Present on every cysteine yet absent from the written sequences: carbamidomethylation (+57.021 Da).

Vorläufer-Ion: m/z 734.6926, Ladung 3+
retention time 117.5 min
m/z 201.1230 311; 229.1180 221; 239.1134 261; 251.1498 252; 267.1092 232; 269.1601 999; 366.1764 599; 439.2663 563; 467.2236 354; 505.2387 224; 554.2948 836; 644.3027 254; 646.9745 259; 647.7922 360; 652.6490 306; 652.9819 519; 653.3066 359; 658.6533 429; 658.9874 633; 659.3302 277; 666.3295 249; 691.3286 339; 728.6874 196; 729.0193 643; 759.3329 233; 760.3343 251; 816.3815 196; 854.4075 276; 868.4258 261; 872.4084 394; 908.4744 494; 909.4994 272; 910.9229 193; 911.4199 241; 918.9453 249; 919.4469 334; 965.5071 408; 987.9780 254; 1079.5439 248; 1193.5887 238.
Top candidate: VEHTYELHNNGPGTVN[Deamidated]GLHL
Est. probability: 0.99
Modified residues: deamidation on N16
Formula: C96H144N28O32
Mass error: +2.6 ppm
Intensity explained: 73%
Neutral mass: 2201.056 Da
Ion assignments:
269.16	y2
439.27	y4
554.29	y5
908.47	y9
965.51	y10
1079.54	y11
1193.59	y12
868.43	y16(2+)
918.95	y17(2+)
658.65	y18(3+)
229.12	b2
366.18	b3
467.22	b4
759.33	b6
872.41	b7
505.24	b8(2+)
647.79	b11(2+)
251.15	y2-H2O
854.41	b7-H2O
816.38	b15-NH3(2+)
201.12	a2
728.69	precursor-H2O(3+)
729.02	precursor-NH3(3+)
239.11	internal HT
267.11	internal EH
658.99	y18(3+) isotope
919.45	y17(2+) isotope

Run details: The sample is from Homo sapiens. Experimental condition: material: peripheral blood mononuclear cell nuclear extract; treatment: none (nuclear proteome); extract: nuclear extract, FASP digest; method: label-free, SAX fractionation; fraction: SAX pH 6. Ion dissociation was performed by HCD.